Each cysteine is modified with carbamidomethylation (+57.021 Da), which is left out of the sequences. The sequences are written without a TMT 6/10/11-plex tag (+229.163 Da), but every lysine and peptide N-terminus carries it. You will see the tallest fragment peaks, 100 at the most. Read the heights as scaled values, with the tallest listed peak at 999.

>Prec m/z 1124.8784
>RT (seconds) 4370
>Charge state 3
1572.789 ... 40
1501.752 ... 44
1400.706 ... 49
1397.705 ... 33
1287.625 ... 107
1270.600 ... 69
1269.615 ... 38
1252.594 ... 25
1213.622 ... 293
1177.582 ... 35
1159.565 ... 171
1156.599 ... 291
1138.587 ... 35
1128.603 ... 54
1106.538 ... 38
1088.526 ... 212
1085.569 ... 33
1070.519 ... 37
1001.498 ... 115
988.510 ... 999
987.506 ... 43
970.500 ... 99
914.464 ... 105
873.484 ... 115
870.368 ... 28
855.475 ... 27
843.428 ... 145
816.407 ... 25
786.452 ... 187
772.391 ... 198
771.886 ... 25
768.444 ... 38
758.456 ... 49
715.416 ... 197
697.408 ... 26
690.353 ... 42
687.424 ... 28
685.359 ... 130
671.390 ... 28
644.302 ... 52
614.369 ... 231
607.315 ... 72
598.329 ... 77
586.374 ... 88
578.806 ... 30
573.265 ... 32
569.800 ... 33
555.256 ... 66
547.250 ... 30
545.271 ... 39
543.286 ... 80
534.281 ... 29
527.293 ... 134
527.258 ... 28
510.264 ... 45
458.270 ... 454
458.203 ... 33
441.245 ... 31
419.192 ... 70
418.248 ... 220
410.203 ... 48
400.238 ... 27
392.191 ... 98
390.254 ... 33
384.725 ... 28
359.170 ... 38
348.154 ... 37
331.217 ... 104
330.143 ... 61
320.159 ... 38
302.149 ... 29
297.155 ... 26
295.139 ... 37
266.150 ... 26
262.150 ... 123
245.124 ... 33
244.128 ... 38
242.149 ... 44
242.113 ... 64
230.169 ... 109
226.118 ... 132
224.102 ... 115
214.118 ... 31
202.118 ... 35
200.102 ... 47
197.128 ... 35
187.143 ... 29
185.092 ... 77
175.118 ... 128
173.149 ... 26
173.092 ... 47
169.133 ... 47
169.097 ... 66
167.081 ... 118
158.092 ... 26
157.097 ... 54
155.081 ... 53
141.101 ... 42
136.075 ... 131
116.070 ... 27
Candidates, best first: {"TSPVTASDPAGPSYAAATLQASSAASSAS(+79.97)PVSR": "99%"}
Modifications: phosphorylation on S29
Chemical formula: C136[13C]4H228N38[15N]O55P
Calculated monoisotopic mass: 3371.6085 Da
Mass error: +1.4 ppm
Cleavages seen: 15 of 32
From protein: DNA repair protein XRCC1 (XRCC1, P18887)
Taxon: Homo sapiens
Annotation:
mz,ion
136.08,Y immonium
141.10,int(PA-CO)
155.08,int(GP)
157.10,int(SP-CO)
158.09,y1-NH3
167.08,int(SP-H2O)
169.10,int(PA)
169.13,int(PV-CO)
173.09,int(TA)
175.12,y1
185.09,int(SP)
197.13,int(PV)
200.10,int(QA)
214.12,int(AAA)
224.10,int(GPS-H2O)
226.12,int(PAG)
230.17,cleaved tag
242.11,int(GPS)
242.15,int(LQ)
244.13,int(AAT)
245.12,y2-NH3
262.15,y2
330.14,int(PSY-H2O)
331.22,b1
348.15,int(PSY)
390.25,a2
400.24,b2-H2O
410.20,int(PAGPS)
418.25,b2
419.19,int(PSYA)
441.25,y4-NH3
458.27,y4
527.29,y5-H3PO4
573.27,int(PAGPSY)
586.37,a4
598.33,y6-H3PO4
614.37,b4
685.36,y7-H3PO4
687.42,a5
697.41,b5-H2O
715.42,b5
758.46,a6
768.44,b6-H2O
772.39,y8-H3PO4
786.45,b6
843.43,y9-H3PO4
855.48,b7-H2O
870.37,y8
873.48,b7
914.46,y10-H3PO4
970.50,b8-H2O
988.51,b8
1001.50,y11-H3PO4
1085.57,b9
1088.53,y12-H3PO4
1128.60,a10
1138.59,b10-H2O
1156.60,b10
1159.57,y13-H3PO4
1213.62,b11
1287.63,y14-H3PO4
1397.71,b13
1400.71,y15-H3PO4
1501.75,y16-H3PO4
1572.79,y17-H3PO4

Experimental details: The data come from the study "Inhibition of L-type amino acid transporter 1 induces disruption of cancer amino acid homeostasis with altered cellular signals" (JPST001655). This sample is of Homo sapiens origin. Recorded for this sample: material: biliary tract cancer cells; strain: KKU-100; time: 15 min; extract: Fe(III)-IMAC phosphopeptide enrichment. The peptides come from proteins digested with trypsin. Acquisition was done on Q Exactive.